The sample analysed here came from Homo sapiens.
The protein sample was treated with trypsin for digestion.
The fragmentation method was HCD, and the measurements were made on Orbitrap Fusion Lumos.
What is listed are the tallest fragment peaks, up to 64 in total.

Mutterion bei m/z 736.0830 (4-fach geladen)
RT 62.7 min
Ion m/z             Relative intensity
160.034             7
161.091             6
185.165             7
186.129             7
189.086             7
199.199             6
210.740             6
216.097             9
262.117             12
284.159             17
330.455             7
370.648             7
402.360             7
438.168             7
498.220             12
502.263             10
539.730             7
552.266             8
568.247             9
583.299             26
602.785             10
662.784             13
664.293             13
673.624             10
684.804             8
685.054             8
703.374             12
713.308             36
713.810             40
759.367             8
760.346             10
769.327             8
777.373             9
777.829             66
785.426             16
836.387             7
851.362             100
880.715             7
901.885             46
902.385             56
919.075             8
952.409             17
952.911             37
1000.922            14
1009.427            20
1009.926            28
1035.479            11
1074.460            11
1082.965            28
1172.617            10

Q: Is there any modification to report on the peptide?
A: Yes, modified as follows: oxidation on M4 and carbamidomethylation on C23.

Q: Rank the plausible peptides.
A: STLM[+15.9949]NTLFNTTFETEEASHHEAC[+57.0215]VR (confidence 99%)

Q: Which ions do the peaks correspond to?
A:
- 851.362: y14++
- 777.829: y13++
- 902.385: y15++ 13C
- 901.885: y15++
- 713.810: y12++ 13C
- 952.911: y16++ 13C
- 713.308: y12++
- 1009.926: y17++ 13C
- 1082.965: y18++
- 1009.427: y17++
- 284.159: b3-H2O
- 952.409: y16++
- 1000.922: y17-NH3++
- 664.293: b6
- 662.784: y11++
- 262.117: internal FN
- 498.220: y8++
- 1074.460: y18-NH3++
- 760.346: b7-NH3
- 777.373: b7
- 216.097: internal NT
- 759.367: b7-H2O
- 189.086: b2
- 880.715: y22+++
- 161.091: a2

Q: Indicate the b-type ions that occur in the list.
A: b2, b6 and b7.